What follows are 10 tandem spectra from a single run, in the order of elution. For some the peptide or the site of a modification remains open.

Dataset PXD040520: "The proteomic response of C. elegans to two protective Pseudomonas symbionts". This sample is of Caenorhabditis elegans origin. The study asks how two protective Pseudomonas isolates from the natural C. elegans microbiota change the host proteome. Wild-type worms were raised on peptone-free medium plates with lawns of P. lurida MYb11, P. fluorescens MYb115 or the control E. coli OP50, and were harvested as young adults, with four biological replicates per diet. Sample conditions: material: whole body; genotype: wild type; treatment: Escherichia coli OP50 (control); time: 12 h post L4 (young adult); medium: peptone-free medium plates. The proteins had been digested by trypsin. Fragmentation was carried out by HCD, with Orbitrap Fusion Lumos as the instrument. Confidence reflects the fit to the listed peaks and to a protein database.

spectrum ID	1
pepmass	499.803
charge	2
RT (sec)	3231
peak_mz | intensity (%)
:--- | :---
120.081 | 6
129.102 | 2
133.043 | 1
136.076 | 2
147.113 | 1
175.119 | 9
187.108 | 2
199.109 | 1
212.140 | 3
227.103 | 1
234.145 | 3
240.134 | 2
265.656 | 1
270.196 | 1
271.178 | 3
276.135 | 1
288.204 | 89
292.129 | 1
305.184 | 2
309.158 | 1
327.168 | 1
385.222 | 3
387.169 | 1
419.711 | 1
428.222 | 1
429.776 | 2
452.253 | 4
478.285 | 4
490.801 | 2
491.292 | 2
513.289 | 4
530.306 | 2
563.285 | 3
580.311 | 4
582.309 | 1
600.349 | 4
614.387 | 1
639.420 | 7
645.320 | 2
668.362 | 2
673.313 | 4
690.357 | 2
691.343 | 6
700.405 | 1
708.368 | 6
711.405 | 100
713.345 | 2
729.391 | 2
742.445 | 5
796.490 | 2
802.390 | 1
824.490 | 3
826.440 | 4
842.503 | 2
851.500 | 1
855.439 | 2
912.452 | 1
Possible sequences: none found

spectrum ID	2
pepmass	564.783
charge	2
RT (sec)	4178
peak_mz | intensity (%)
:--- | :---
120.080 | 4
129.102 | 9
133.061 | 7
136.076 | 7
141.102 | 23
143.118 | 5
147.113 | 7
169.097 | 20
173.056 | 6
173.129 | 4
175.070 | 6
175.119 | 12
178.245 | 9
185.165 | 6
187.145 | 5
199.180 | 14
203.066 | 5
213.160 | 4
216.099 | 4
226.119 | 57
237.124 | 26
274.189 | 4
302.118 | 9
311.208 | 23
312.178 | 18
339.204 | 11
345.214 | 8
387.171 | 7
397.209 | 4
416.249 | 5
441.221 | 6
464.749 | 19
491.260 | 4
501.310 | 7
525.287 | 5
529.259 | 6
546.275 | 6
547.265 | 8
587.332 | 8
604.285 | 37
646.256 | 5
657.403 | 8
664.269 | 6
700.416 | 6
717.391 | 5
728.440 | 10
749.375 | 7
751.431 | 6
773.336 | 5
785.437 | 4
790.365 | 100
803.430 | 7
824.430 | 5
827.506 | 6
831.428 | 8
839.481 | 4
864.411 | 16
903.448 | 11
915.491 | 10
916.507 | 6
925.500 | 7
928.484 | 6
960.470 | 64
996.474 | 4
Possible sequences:
1. (+26)-AAGIWYEHR 80%
Matched peaks: 175.119 y1+; 312.178 y2+; 441.221 y3+; 604.285 y4+; 790.365 y5+; 903.448 y6+; 960.470 y7+; 169.097 b2+; 226.119 b3+; 339.204 b4+; 525.287 b5+; 773.336 y5-NH3+; 387.171 y5-NH3++; 141.102 a2+; 311.208 a4+; 136.076 imm(Y)

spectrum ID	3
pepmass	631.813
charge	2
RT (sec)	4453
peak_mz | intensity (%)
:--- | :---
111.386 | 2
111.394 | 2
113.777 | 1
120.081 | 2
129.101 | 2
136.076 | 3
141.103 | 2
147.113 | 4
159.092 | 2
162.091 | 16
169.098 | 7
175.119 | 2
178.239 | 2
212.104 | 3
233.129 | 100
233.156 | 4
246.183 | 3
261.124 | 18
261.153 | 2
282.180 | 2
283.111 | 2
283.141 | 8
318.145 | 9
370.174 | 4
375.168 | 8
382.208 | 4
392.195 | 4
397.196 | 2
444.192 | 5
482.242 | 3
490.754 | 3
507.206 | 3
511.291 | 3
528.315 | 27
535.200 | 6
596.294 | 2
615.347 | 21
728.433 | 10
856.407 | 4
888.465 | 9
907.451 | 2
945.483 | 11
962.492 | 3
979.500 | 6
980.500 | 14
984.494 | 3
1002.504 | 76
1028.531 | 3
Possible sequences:
1. (+26)-AYGGC(cam)LSPNAVK 60%
Matched peaks: 147.113 y1+; 246.183 y2+; 528.315 y5+; 615.347 y6+; 728.433 y7+; 888.465 y8+; 945.483 y9+; 1002.504 y10+; 261.124 b2+; 318.145 b3+; 375.168 b4+; 535.200 b5+; 129.101 y1-H2O+; 511.291 y5-NH3+; 984.494 y10-H2O+; 233.129 a2+; 507.206 a5+; 212.104 internal PN; 283.141 internal PNA; 370.174 internal SPNA; 382.208 internal PNAV; 136.076 imm(Y)

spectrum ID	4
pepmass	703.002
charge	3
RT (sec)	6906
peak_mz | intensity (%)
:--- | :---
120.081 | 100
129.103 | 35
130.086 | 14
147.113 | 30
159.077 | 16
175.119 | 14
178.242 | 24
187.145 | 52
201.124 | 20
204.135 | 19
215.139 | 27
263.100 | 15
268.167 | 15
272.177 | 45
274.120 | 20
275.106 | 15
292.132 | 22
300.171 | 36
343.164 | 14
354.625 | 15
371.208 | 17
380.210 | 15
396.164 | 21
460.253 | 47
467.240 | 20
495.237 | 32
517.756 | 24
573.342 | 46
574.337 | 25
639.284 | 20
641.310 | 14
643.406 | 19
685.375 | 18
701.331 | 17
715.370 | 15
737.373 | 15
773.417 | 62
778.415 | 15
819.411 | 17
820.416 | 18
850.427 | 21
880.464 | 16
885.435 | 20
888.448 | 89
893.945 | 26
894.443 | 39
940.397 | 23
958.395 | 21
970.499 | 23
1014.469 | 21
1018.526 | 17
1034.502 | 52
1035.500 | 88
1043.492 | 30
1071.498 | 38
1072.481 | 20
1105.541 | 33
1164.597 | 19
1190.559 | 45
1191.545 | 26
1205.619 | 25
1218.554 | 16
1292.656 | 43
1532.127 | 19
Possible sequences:
1. N(deam)GFSGGGHVSGLFDAEINQAK at M+1 90%
Formula: C91H136N26O32
Monoisotopic mass: 2104.9814 Da
Cleavages seen: 11 of 20
Species: Caenorhabditis elegans
Order not fixed by the main ion series: N1-F3, G5-V9, A15-E16, N18-A20
Matched peaks: 147.113 y1+; 460.253 y4+; 573.342 y5+; 773.417 y7+; 888.448 y8+; 1035.500 y9+; 1205.619 y11+; 1292.656 y12+; 850.427 y17++; 893.945 y18++; 958.395 b11+; 1071.498 b12+; 1218.554 b13+; 129.103 y1-H2O+; 130.086 y1-NH3+; 201.124 y2-NH3+; 885.435 y18-NH3++; 940.397 b11-H2O+; 292.132 a3+; 1043.492 a12+; 1190.559 a13+; 120.081 imm(F); 894.443 y18++ iso1

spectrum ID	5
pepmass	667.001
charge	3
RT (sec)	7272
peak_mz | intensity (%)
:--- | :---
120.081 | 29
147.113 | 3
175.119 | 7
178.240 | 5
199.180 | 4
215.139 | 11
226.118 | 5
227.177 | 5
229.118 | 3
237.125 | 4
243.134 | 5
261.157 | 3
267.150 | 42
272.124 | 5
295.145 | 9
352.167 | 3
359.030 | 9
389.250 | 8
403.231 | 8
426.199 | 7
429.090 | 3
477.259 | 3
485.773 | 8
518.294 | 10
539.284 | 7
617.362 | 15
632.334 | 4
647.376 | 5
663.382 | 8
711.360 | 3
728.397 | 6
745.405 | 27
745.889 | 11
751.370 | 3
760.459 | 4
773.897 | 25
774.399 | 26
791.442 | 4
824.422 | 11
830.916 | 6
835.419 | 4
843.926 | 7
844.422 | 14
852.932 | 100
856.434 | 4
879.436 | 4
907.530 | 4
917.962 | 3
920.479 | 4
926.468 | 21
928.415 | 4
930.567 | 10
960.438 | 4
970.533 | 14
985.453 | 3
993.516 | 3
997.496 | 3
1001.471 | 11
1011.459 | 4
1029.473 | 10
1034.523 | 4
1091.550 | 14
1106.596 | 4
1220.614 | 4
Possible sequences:
1. FFGTGPEGLTPQQVETLR with a sodium ion in place of a proton (+21.982 Da); the site is not settled 90%
Species: Caenorhabditis elegans
Matched peaks: 175.119 y1+; 389.250 y3+; 518.294 y4+; 617.362 y5+; 970.533 y8+; 485.773 y8++; 773.897 y14++; 824.422 y15++; 852.932 y16++; 926.468 y17++; 295.145 b2+; 352.167 b3+; 928.415 b9+; 1029.473 b10+; 728.397 y6-NH3+; 477.259 y8-NH3++; 843.926 y16-H2O++; 844.422 y16-NH3++; 917.962 y17-NH3++; 1011.459 b10-H2O+; 267.150 a2+; 1001.471 a10+; 215.139 internal LT; 226.118 internal PQ; 229.118 internal VE; 120.081 imm(F); 774.399 y14++ iso1

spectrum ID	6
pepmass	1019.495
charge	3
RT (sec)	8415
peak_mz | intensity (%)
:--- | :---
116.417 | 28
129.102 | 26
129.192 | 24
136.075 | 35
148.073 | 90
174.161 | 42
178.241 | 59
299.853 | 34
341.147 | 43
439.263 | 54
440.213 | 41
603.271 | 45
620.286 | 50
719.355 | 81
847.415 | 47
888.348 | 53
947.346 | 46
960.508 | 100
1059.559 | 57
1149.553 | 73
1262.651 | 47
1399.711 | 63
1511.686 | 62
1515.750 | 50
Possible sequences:
1. IEKDGLDSQYLFMDPNEVLQVQEESK at M+2 90%
Formula: C133H208N32O48S
Monoisotopic mass: 3053.4539 Da
Cleavages seen: 8 of 25
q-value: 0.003
Species: Caenorhabditis elegans
Order not fixed by the main ion series: I1-Y10, F12-D14, P15-E17, Q22-K26
Matched peaks: 620.286 y5+; 719.355 y6+; 847.415 y7+; 960.508 y8+; 1059.559 y9+; 1399.711 y12+; 1149.553 b10+; 1262.651 b11+; 129.102 y1-H2O+; 603.271 y5-NH3+; 341.147 internal PNE; 440.213 internal PNEV; 136.075 imm(Y)

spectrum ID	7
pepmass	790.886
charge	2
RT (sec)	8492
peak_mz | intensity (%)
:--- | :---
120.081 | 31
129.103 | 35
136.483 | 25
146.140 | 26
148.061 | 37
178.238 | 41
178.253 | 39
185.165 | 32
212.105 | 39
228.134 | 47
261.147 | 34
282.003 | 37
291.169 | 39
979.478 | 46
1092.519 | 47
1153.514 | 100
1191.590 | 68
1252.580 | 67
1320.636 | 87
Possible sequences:
1. VGATVDEGEVLVELE with a sodium ion in place of a proton (+21.982 Da) (unlocalised) 90%
Species: Caenorhabditis elegans
Matched peaks: 148.061 y1+; 261.147 y2+; 1153.514 y10+; 1252.580 y11+; 228.134 b3+; 1092.519 b11+; 1191.590 b12+; 1320.636 b13+; 129.103 a2+

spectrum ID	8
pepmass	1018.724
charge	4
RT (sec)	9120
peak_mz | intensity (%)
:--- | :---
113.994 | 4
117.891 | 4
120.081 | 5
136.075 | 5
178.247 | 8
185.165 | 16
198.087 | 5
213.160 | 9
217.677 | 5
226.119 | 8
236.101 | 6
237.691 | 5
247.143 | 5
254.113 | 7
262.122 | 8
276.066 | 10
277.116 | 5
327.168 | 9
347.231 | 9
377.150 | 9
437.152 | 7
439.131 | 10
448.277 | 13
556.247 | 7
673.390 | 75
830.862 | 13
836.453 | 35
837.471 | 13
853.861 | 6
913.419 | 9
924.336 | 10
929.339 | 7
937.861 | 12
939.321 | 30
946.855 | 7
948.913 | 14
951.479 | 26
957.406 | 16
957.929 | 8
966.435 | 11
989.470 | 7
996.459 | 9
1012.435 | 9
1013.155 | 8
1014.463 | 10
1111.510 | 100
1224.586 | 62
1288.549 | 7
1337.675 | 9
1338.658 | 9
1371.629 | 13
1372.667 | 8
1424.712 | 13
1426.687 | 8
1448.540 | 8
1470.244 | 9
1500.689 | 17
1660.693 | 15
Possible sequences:
1. VLSC(cam)QN(deam)GHVDIFEC(cam)PSSLVFNDQSLIC(cam)DYPQTSLK 90%
Formula: C176H271N45O60S3
Monoisotopic mass: 4070.8700 Da
Cleavages seen: 14 of 34
Species: Caenorhabditis elegans
Order not fixed by the main ion series: V1-L2, S3-V9, I11-F12, P15-Q23, P30-Q31, S33-K35
Matched peaks: 347.231 y3+; 448.277 y4+; 673.390 y6+; 836.453 y7+; 951.479 y8+; 1111.510 y9+; 1337.675 y11+; 1424.712 y12+; 213.160 b2+; 996.459 b9+; 556.247 b10++; 1371.629 b12+; 1500.689 b13+; 830.862 b14++; 957.406 b17-H2O++; 185.165 a2+; 1014.463 parent-NH3++++; 226.119 internal PQ; 247.143 internal VF; 276.066 internal C(cam)D; 277.116 internal FE; 327.168 internal PQT; 437.152 internal FEC(cam); 439.131 internal C(cam)DY; 120.081 imm(F); 136.075 imm(Y)

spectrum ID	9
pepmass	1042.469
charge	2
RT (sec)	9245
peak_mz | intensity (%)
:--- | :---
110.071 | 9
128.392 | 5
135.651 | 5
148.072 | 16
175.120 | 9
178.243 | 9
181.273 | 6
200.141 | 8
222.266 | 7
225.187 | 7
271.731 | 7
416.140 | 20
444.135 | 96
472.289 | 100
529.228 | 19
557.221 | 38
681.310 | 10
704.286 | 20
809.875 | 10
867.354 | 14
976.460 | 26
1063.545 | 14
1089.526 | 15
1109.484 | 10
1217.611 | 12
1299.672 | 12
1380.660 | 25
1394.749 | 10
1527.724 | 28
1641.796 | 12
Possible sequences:
1. C(pyrocam)YHIFYQIMSGNDPSLR 70%
Matched peaks: 175.120 y1+; 472.289 y4+; 976.460 y9+; 1089.526 y10+; 1217.611 y11+; 1380.660 y12+; 1527.724 y13+; 444.135 b3+; 557.221 b4+; 704.286 b5+; 867.354 b6+; 416.140 a3+; 529.228 a4+; 110.071 imm(H)

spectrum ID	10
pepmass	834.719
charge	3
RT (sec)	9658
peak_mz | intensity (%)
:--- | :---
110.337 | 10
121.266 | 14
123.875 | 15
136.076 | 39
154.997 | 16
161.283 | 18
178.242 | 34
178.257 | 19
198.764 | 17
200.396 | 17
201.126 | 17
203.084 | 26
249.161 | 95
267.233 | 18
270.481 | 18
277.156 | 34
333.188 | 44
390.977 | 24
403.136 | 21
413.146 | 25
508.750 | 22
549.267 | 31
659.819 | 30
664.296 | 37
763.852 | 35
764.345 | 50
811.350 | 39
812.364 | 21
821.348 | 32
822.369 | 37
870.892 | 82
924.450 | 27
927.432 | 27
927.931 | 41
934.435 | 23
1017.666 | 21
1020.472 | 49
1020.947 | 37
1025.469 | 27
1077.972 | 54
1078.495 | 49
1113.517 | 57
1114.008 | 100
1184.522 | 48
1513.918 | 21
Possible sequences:
1. YLADWIVDGEPPAELFDTDASR and a sodium ion in place of a proton (+21.982 Da), position not fixed by the fragments 90%
Species: Caenorhabditis elegans
Matched peaks: 333.188 y3+; 549.267 y5+; 664.296 y6+; 811.350 y7+; 924.450 y8+; 659.819 y12++; 763.852 y14++; 821.348 y15++; 870.892 y16++; 927.432 y17++; 1020.472 y18++; 1077.972 y19++; 1113.517 y20++; 277.156 b2+; 1184.522 b10+; 812.364 y15-H2O++; 249.161 a2+; 136.076 imm(Y); 927.931 y17++ iso1; 1114.008 y20++ iso1